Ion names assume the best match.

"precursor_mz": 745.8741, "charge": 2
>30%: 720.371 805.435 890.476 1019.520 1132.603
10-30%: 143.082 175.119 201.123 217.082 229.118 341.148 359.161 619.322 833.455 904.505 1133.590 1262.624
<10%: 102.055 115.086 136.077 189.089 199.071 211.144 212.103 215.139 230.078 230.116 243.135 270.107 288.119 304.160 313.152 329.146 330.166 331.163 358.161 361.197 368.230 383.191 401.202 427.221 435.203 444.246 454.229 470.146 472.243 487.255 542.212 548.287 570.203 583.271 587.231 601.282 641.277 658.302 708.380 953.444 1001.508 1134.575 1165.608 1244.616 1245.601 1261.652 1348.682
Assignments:
| m/z | ion |
|---|---|
| 175.119 | y1 |
| 304.160 | y2 |
| 435.203 | y3 |
| 548.287 | y4 |
| 619.322 | y5 |
| 720.371 | y6 |
| 833.455 | y7 |
| 890.476 | y8 |
| 1019.520 | y9 |
| 1132.603 | y10 |
| 1261.652 | y11 |
| 1348.682 | y12 |
| 143.082 | b2 |
| 230.116 | b3 |
| 359.161 | b4 |
| 472.243 | b5 |
| 601.282 | b6 |
| 658.302 | b7 |
| 1001.508 | y9-H2O |
| 1244.616 | y11-NH3 |
| 212.103 | b3-H2O |
| 341.148 | b4-H2O |
| 454.229 | b5-H2O |
| 583.271 | b6-H2O |
| 115.086 | a2 |
| 331.163 | a4 |
| 444.246 | a5 |
| 189.089 | internal SE-CO |
| 199.071 | internal SE-H2O |
| 215.139 | internal LT |
| 217.082 | internal SE |
| 243.135 | internal EI |
| 270.107 | internal ASE-H2O |
| 288.119 | internal ASE |
| 330.166 | internal SEI |
| 401.202 | internal ASEI |
| 102.055 | immonium E |
Candidate: AASEIEGLTALMER - 90%
Elemental formula: C62H107N17O23S
Explained intensity: 64%
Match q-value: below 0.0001
Protein's organism: Rhizobium johnstonii
Observed mass: 1489.734 Da
Order not shown by the fragments: none
Likely co-fragmented peptide: VEENDVPSFLWR [z=2] - b2 229.118, b3 358.161, y2 361.197, b5 587.231, y5 708.380, y6 805.435, y7 904.505, y10 1262.624

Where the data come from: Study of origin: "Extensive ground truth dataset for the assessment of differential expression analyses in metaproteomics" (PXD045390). Proteins were cut into peptides with trypsin. The fragmentation method was HCD, and the measurements were made on Orbitrap Exploris 480.